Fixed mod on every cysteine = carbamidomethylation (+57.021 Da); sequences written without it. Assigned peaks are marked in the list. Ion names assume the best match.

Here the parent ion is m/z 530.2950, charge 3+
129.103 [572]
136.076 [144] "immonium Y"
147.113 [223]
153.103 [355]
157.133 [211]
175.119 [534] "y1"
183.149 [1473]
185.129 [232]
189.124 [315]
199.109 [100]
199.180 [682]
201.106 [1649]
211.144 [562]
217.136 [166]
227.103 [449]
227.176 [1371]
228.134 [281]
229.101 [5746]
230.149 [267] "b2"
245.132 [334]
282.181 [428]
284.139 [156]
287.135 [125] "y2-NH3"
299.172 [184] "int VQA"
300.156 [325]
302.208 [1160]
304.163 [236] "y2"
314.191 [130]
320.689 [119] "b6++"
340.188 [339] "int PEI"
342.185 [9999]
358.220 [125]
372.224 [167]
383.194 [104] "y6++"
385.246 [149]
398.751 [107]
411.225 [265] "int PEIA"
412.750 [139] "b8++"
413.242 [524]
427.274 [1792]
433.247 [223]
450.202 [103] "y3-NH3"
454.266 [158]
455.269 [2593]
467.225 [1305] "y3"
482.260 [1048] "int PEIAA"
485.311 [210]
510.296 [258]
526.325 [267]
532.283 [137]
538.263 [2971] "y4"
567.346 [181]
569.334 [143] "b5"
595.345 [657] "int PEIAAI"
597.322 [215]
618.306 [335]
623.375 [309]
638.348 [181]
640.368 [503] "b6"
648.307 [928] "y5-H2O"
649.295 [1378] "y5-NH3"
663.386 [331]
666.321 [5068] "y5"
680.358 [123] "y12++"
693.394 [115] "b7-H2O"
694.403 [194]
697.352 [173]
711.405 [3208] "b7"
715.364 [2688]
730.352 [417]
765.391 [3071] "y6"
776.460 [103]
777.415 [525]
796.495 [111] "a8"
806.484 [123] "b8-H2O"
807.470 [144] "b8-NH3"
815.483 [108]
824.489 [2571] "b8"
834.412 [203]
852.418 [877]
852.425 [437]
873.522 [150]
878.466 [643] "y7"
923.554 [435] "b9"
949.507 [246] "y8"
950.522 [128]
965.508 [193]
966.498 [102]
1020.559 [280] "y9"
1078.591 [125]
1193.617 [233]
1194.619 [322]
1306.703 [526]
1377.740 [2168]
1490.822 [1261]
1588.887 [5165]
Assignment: TKPEIAAIVQAYER - 0.99
Mods: none
Elemental formula: C71H117N19O22
Calculated monoisotopic mass: 1587.8621 Da
Precursor error: +0.7 ppm
Explained intensity: 35%
Bond coverage: 10 of 13
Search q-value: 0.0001
Order taken from the database: T1-K2, P3-I5

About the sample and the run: Species in the dataset: Spodoptera frugiperda and Trichoplusia ni. Sample details: strain: High Five; material: cells; extract: tryptic peptides, high pH reversed-phase prefractionated; method: MaxQuant Andromeda peak list, HCD FTMS. Digestion of the proteins employed trypsin. The software merged each recognised isotope cluster into one peak at charge 1.